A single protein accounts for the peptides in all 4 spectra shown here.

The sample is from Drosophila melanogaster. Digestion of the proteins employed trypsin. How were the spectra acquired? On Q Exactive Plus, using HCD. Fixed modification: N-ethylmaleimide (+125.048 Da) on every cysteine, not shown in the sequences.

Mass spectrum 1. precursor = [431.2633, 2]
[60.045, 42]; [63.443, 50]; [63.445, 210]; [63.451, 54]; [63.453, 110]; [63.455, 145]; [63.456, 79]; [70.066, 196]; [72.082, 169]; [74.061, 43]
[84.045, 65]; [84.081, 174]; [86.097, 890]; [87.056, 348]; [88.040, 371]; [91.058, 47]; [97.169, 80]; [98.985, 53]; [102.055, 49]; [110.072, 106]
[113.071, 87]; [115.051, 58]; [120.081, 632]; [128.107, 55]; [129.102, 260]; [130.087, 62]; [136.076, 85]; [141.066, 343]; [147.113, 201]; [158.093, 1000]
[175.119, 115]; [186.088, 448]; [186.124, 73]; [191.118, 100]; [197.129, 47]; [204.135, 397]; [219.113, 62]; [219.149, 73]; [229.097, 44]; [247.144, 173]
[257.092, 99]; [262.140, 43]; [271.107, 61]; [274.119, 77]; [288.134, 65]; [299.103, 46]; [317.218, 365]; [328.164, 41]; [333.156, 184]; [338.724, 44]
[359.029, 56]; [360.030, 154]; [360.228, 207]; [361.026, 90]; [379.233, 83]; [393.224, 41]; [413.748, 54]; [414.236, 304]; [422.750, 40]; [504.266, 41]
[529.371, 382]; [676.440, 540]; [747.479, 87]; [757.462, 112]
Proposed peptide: NAFVLLGK [0.99]
Peak assignments: imm. V = 72.082, imm. K-NH3 = 84.081, imm. L/I = 86.097, a1 = 87.056, imm. F = 120.081, y1-H2O = 129.102, y1-NH3 = 130.087, y1 = 147.113, a2 = 158.093, b2 = 186.088, y2-H2O = 186.124, internal AF-CO = 191.118, y2 = 204.135, internal AF = 219.113, internal FV-CO = 219.149, internal FV = 247.144, y3 = 317.218, b3 = 333.156, y6++ = 338.724, internal FVL = 360.228, prec-NH3++ = 422.750, y5 = 529.371, y6 = 676.440, y7 = 747.479

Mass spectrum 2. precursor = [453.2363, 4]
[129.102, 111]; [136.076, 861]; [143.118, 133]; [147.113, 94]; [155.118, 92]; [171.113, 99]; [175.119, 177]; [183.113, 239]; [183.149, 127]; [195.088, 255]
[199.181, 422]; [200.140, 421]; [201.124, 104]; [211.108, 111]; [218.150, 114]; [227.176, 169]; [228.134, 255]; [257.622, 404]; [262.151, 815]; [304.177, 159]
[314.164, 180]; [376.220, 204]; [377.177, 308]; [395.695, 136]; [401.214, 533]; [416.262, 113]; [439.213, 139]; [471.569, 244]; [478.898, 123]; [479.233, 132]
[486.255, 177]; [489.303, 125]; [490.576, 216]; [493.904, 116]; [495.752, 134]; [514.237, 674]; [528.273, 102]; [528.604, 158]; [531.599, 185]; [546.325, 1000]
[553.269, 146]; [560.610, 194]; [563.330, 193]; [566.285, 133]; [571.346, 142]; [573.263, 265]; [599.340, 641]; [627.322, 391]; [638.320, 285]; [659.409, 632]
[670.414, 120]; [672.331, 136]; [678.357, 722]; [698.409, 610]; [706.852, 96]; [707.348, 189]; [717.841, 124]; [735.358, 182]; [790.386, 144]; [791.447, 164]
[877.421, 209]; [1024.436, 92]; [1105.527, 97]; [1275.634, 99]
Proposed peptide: INIGHGIDLSYLHDSR [0.99]
Peak assignments: imm. Y = 136.076, internal IG-CO = 143.118, internal IG = 171.113, y1 = 175.119, internal LS-H2O = 183.113, internal GH = 195.088, a2 = 200.140, internal LS = 201.124, b2-NH3 = 211.108, b2 = 228.134, y4++ = 257.622, y2 = 262.151, y5++ = 314.164, y3 = 377.177, y6++ = 395.695, y7++ = 439.213, y12+++ = 471.569, y13+++ = 490.576, y8++ = 495.752, y4 = 514.237, y14+++ = 528.273, y14+++ isotope = 528.604, y9++ = 553.269, y15+++ = 566.285, y5 = 627.322, y11++ = 638.320, y12++ = 706.852, y13++ = 735.358, y6 = 790.386, y7 = 877.421, y9 = 1105.527, y11 = 1275.634

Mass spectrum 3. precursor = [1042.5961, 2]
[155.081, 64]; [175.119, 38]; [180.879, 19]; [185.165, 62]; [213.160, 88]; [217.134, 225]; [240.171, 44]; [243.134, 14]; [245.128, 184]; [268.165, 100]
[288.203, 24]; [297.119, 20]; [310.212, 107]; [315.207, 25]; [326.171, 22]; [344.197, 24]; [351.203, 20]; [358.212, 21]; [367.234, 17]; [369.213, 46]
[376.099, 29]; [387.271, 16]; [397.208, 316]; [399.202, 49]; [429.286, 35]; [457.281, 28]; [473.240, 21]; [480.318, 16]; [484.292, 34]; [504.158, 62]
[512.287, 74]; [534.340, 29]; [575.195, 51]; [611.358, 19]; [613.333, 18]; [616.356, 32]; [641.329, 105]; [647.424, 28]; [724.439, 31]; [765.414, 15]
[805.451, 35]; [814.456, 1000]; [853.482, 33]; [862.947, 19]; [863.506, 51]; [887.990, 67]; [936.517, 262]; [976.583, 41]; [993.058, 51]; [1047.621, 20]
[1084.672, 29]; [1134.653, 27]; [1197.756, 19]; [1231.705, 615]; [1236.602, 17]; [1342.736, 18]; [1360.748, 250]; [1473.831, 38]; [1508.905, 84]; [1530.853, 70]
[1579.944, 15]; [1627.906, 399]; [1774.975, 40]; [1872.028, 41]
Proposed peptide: VLPFPGIEPSALSEIFVLR [0.99]
Peak assignments: internal PG = 155.081, y1 = 175.119, a2 = 185.165, b2 = 213.160, internal PF-CO = 217.134, internal IE = 243.134, internal PF = 245.128, internal PGI = 268.165, y2 = 288.203, b3 = 310.212, internal LPF = 358.212, internal PSAL = 369.213, y3 = 387.271, internal PGIE = 397.208, internal PFPG = 399.202, a4 = 429.286, b4 = 457.281, internal PFPGI = 512.287, y4 = 534.340, b6 = 611.358, y11++ = 616.356, internal PFPGIE = 641.329, y5 = 647.424, b7 = 724.439, y15-H2O++ = 805.451, y15++ = 814.456, b8 = 853.482, y7 = 863.506, y16++ = 887.990, y17++ = 936.517, y8 = 976.583, y18++ = 993.058, y9 = 1047.621, y10 = 1134.653, y11 = 1231.705, y12-H2O = 1342.736, y12 = 1360.748, y13 = 1473.831, y14 = 1530.853, y15 = 1627.906, y16 = 1774.975, y17 = 1872.028

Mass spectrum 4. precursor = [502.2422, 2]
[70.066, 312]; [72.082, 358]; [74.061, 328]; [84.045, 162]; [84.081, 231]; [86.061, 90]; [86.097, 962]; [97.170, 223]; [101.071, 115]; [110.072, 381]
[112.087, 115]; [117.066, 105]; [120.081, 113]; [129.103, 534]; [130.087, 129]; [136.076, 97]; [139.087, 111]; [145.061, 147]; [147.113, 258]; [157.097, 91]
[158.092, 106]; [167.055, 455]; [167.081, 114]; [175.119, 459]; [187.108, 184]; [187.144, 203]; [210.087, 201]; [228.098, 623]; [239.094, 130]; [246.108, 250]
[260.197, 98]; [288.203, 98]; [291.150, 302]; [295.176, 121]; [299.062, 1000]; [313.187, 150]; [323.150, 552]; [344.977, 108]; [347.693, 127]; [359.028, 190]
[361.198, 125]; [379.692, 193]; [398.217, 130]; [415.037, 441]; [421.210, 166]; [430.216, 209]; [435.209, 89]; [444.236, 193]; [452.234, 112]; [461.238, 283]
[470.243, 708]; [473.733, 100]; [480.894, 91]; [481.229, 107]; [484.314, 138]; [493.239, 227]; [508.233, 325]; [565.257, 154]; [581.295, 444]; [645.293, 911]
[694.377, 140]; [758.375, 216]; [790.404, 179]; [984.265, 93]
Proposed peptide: GSTIHM[Oxidation]WR [0.99]
Peak assignments: imm. T = 74.061, imm. L/I = 86.097, imm. H = 110.072, imm. R-NH3 = 112.087, a2 = 117.066, b2 = 145.061, y1-NH3 = 158.092, y1 = 175.119, b3-H2O = 228.098, b3 = 246.108, y4-CH4SO++ = 291.150, y4++ = 323.150, y5-CH4SO++ = 347.693, y2 = 361.198, y5++ = 379.692, y6-CH4SO++ = 398.217, y6-H2O++ = 421.210, y6++ = 430.216, y3-CH4SO = 444.236, prec-CH4SO++ = 470.243, y7++ = 473.733, prec-H2O++ = 493.239, y3 = 508.233, y4-CH4SO = 581.295, y4 = 645.293, y5-CH4SO = 694.377, y5 = 758.375

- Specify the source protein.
  Uncharacterized protein DmX (Rbcn-3A, Q24593).